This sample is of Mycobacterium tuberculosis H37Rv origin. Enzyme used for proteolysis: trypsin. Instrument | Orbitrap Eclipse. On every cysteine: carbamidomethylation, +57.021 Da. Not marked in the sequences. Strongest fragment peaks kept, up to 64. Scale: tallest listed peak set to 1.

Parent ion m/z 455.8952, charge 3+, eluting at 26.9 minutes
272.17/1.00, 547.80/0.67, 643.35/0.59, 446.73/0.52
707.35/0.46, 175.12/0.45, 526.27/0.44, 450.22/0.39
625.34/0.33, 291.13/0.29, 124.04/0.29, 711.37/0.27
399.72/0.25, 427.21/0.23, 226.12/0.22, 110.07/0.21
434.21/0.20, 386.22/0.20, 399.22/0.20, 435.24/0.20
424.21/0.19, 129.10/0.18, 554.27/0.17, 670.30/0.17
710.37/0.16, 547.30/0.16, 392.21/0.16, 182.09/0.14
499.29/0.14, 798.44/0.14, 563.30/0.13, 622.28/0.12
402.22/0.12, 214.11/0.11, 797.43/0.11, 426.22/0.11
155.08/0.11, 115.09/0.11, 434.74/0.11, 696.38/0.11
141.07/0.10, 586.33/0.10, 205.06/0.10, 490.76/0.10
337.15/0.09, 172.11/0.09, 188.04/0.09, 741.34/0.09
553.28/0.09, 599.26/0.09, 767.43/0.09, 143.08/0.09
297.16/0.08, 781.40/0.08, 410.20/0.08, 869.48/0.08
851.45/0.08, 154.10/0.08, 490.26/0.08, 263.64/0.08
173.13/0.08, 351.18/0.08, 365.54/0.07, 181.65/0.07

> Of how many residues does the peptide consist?
12 amino acid residues.

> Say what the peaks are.
y1	175.12
y3	427.21
y3(2+)	214.11
y4	526.27
y4(2+)	263.64
y5	625.34
y6	696.38
y7	767.43
b3	351.18
b5	599.26
b6	670.30
b7	741.34
b4-H2O	434.21
b5-H2O(2+)	291.13
precursor-NH3(3+)	450.22
immonium H	110.07

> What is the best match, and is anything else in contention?
HNVTM(+15.99)AAVVHDR
Confidence: 99%

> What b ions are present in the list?
b3, b5, b6 and b7.

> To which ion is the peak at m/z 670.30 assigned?
Identity of m/z 670.30: b6 - the first 6 residues (HNVTMA), charge 1+.